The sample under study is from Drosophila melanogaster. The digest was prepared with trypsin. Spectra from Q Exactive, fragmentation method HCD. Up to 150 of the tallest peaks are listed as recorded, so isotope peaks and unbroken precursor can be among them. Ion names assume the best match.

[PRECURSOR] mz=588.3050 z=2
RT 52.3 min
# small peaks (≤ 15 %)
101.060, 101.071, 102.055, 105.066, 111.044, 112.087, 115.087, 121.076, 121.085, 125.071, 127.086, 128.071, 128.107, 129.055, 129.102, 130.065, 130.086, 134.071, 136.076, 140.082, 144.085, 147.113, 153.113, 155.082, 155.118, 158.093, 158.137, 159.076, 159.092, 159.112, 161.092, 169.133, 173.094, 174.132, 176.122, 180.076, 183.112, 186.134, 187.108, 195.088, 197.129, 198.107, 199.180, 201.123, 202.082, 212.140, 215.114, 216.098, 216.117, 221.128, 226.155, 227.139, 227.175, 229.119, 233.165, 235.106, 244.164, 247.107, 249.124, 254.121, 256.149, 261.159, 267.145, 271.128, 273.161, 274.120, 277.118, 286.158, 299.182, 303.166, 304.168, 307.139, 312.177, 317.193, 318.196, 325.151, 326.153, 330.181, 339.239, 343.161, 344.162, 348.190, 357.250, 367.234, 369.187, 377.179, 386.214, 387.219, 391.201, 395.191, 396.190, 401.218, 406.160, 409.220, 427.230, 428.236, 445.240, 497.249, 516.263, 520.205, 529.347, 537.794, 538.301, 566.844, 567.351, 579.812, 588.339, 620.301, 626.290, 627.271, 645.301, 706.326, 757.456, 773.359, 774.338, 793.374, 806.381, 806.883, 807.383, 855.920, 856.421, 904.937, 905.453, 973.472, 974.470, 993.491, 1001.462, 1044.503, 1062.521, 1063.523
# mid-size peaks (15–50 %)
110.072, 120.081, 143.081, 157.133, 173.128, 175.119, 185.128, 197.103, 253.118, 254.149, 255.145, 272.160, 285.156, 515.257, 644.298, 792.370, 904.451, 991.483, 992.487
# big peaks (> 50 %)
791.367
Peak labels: 102.06 (immonium E); 112.09 (immonium R-NH3); 120.08 (immonium F); 121.09 (immonium F M+1); 157.13 (a2); 158.09 (y1-NH3); 158.14 (a2 M+1); 159.08 (internal-AS); 173.13 (internal-SI-CO); 174.13 (internal-SI-CO M+1); 175.12 (y1); 176.12 (y1 M+1); 183.11 (internal-SI-H2O); 185.13 (b2); 186.13 (b2 M+1); 201.12 (internal-SI); 233.17 (internal-IF-CO); 244.16 (a3); 249.12 (internal-FE-CO); 254.15 (b3-H2O); 255.15 (y2-NH3); 256.15 (y2-NH3 M+1); 261.16 (internal-IF); 272.16 (b3); 273.16 (b3 M+1); 277.12 (internal-FE); 330.18 (internal-SIF-H2O); 348.19 (internal-SIF); 367.23 (b4-H2O); 369.19 (y3-NH3); 386.21 (y3); 387.22 (y3 M+1); 396.19 (y6++); 406.16 (internal-FEE); 497.25 (y4-H2O); 515.26 (y4); 516.26 (y4 M+1); 520.21 (internal-FEEN); 626.29 (y5-H2O); 627.27 (y5-NH3); 644.30 (y5); 645.30 (y5 M+1); 773.36 (y6-H2O); 774.34 (y6-NH3); 791.37 (y6); 792.37 (y6 M+1); 793.37 (y6 M+2); 973.47 (y8-H2O); 974.47 (y8-H2O M+1); 991.48 (y8); 992.49 (y8 M+1); 993.49 (y8 M+2); 1044.50 (y9-H2O); 1062.52 (y9); 1063.52 (y9 M+1)
Sequences that fit:
1. LASIFEENPR 99%
Modifications: none
Chemical formula: C52H82N14O17
Theoretical neutral mass: 1174.5982 Da
Intensity explained: 63%
Bonds covered: 8 of 9
Organism: Drosophila melanogaster
Precursor neutral mass: 1174.595 Da
Stretches of unproven order: N8-P9